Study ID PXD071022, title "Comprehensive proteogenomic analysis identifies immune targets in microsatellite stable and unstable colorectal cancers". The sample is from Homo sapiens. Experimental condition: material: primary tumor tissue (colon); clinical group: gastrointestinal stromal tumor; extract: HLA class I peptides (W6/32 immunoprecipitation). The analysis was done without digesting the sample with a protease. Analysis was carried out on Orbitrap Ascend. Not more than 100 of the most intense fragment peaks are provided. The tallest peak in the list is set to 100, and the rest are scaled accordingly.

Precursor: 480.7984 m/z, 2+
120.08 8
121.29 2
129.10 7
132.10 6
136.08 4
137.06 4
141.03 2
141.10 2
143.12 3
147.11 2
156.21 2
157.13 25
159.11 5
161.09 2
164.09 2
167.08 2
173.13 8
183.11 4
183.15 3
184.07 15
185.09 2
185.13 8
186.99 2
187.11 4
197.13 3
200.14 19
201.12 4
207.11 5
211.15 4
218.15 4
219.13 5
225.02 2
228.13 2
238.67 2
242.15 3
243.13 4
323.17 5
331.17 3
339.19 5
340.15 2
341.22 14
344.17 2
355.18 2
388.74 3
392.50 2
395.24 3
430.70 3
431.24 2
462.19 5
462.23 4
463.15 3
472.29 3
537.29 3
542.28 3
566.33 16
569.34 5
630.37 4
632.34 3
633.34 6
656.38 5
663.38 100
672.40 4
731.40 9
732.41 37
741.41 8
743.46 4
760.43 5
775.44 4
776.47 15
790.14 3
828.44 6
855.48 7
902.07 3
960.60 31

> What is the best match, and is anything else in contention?
  LALFQGIAK 0.98

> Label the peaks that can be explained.
immonium F (120.08); y1-H2O (129.10); y1 (147.11); a2 (157.13); b2 (185.13); y2-H2O (200.14); y2-NH3 (201.12); y2 (218.15); GIA internal (242.15); y7++ (388.74); parent-NH3++ (472.29); y6 (663.38); y7 (776.47)

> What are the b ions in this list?
b2.